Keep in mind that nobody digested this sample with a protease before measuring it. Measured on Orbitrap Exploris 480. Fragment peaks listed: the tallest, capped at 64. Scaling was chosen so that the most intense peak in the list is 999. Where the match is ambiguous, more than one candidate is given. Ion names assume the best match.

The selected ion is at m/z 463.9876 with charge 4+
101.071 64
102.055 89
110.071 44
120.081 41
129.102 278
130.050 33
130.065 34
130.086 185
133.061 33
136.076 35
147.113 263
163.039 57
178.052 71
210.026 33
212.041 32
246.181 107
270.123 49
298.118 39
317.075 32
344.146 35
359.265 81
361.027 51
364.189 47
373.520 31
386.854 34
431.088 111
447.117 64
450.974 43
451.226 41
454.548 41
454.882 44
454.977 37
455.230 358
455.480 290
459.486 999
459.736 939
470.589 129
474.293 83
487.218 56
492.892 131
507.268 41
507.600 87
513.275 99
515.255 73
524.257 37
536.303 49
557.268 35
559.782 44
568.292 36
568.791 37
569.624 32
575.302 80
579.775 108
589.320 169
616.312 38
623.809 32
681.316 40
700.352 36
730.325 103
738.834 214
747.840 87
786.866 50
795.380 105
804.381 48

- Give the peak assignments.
  459.486 precursor-H2O++++, 459.736 precursor-NH3++++, 129.102 y1-H2O+, 147.113 y1+, 738.834 b12-H2O++, 130.086 y1-NH3+, 589.320 y5+, 470.589 y12+++, 246.181 y2+, 795.380 b13-H2O++, 513.275 y13+++, 102.055 a1+, 747.840 b12++, 474.293 y4+, 359.265 y3+, 575.302 y14+++, 101.071 imm(Q), 804.381 b13++, 559.782 b9-H2O++, 110.071 imm(H), 681.316 b11-H2O++, 298.118 b2-H2O+, 524.257 b8-H2O++, 568.791 b9++, 700.352 y6-NH3+, 344.146 internal-DDL, 623.809 b10-H2O++

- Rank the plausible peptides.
  EWQHRAKEAQDDLVK
Est. probability: 99%

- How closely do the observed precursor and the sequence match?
  With a calculated m/z of 463.9880, the error comes to -0.8 ppm.

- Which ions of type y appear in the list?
  y1, y2, y3, y4, y5, y12, y13 and y14.

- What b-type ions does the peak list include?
  b9, b12 and b13.